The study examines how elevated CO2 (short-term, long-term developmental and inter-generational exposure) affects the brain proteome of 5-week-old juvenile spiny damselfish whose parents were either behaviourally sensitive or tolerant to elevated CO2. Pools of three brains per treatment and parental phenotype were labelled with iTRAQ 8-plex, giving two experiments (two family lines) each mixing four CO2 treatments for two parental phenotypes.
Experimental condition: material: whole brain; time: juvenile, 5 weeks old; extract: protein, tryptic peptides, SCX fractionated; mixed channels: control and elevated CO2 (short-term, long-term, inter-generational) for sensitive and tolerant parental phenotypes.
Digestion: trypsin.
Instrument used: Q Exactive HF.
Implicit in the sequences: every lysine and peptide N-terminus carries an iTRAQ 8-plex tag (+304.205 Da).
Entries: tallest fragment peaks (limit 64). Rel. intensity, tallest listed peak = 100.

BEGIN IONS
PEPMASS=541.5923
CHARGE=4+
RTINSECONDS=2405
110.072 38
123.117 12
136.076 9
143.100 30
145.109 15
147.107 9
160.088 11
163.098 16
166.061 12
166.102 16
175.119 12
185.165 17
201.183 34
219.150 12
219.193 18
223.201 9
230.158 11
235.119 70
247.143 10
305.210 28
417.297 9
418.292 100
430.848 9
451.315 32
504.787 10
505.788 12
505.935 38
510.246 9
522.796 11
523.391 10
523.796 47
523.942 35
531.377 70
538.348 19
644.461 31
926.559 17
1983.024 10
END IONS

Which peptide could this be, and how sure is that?
ILIFVIPHQFISK
Conf.: firm, 99%

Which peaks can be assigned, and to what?
* 110.072 = imm(H)
* 219.150 = internal-FV-CO
* 235.119 = internal-PH
* 247.143 = internal-FV
* 305.210 = intact tag
* 418.292 = b1
* 451.315 = y1
* 510.246 = internal-PHQF
* 523.796 = y6-NH3 2+
* 531.377 = b2
* 538.348 = y2
* 644.461 = b3
* 926.559 = y5